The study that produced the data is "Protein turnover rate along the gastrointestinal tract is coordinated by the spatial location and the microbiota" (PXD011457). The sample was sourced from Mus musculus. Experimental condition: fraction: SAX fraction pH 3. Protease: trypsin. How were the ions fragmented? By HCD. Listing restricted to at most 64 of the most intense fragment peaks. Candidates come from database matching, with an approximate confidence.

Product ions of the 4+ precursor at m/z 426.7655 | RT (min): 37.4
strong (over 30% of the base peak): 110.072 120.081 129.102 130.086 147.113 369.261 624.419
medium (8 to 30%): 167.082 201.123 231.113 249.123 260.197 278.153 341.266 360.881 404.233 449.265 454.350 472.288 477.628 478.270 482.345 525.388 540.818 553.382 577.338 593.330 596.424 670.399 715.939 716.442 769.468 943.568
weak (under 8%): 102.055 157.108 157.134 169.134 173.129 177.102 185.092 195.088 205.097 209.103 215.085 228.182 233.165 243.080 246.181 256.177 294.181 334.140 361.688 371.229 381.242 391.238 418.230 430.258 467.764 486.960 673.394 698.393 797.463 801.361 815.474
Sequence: RVLIAAHGNSLRGIVK, very high, 99%
Elemental formula: C75H134N26O19
Theoretical neutral mass: 1703.0319 Da
Error: +0.6 ppm
Bond coverage: 10 of 15
Observed mass: 1703.033 Da
Assignments: 110.072 [immonium H], 120.081 [b2-NH3 2+], 129.102 [y1-H2O], 130.086 [y1-NH3], 147.113 [y1], 173.129 [int. SL-CO], 195.088 [int. HG], 201.123 [int. SL], 209.103 [int. AH], 228.182 [a2], 233.165 [b4-NH3 2+], 246.181 [y2], 256.177 [b2], 341.266 [a3], 360.881 [y10 3+], 369.261 [b3], 381.242 [b7 2+], 430.258 [b12 3+], 449.265 [b13 3+], 454.350 [a4], 472.288 [y9 2+], 482.345 [b4], 486.960 [b14 3+], 525.388 [a5], 540.818 [y10 2+], 553.382 [b5], 596.424 [a6], 624.419 [b6], 673.394 [b13 2+], 715.939 [y14-H2O 2+], 716.442 [y14-H2O 2+ iso1], 943.568 [y9]